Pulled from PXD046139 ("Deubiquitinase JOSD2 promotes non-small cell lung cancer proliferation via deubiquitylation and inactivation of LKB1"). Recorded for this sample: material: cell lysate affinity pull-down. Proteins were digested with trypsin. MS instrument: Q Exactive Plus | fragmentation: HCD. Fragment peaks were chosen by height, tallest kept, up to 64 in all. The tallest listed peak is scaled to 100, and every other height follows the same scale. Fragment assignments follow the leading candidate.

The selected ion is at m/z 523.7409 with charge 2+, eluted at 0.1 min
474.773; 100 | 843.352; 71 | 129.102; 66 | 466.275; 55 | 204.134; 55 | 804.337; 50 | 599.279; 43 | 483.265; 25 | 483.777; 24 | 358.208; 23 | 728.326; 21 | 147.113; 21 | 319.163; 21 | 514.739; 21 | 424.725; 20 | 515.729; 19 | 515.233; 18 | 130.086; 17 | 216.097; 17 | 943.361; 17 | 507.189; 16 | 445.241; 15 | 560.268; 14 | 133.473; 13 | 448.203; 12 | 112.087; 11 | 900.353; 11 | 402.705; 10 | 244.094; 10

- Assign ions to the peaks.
  147.113: y1; 204.134: y2; 319.163: y3; 448.203: y4; 599.279: b5; 728.326: b6; 843.352: b7; 900.353: b8; 129.102: y1-H2O; 130.086: y1-NH3; 514.739: p-H2O(2+); 515.233: p-NH3(2+); 112.087: immonium R-NH3

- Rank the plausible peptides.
  RETPDEN(+0.98)GK
ID confidence: 99%